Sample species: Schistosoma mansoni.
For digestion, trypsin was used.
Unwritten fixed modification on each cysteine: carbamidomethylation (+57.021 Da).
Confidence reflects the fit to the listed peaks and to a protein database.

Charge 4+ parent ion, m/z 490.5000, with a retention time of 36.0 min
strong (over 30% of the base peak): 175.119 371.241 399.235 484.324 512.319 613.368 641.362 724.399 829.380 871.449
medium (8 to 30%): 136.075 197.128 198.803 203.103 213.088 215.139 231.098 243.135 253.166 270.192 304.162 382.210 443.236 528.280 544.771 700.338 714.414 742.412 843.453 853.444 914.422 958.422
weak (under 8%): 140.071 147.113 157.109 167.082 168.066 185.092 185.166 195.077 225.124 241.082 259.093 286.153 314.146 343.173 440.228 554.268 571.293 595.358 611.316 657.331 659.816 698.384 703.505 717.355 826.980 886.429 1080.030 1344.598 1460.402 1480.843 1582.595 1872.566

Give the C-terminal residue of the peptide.
That is arginine (R).

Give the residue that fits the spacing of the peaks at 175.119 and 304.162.
The interval measures 129.043 and matches glutamate (E), residue mass 129.043.

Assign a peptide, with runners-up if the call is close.
1. IRELETELEEEQRER - 99%

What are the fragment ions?
y1-H2O 157.109
y1 175.119
internal ET-CO 203.103
internal ET-H2O 213.088
internal EL-CO 215.139
internal EL-H2O 225.124
internal ET 231.098
internal EE-H2O 241.082
internal EL 243.135
b2-NH3 253.166
internal EE 259.093
b2 270.192
y2-H2O 286.153
y2 304.162
a3 371.241
b3-NH3 382.210
b3 399.235
y3-NH3 443.236
a4 484.324
b4 512.319
internal RELE 528.280
y8++ 544.771
y4-NH3 571.293
a5 613.368
b5 641.362
y10++ 659.816
y5-NH3 700.338
a6 714.414
b6-H2O 724.399
b6 742.412
y6-NH3 829.380
a7 843.453
b7-H2O 853.444
b7 871.449
y7-NH3 958.422

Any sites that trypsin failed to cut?
2 missed: after R2 and R13.

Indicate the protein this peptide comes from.
Paramyosin (A0A3Q0KFC9), residues 1603 to 1617; it is shared, with other genes numbering 1.

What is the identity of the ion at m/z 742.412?
The signal at m/z 742.412 is annotated b6: the first 6 residues (IRELET), charge 1+.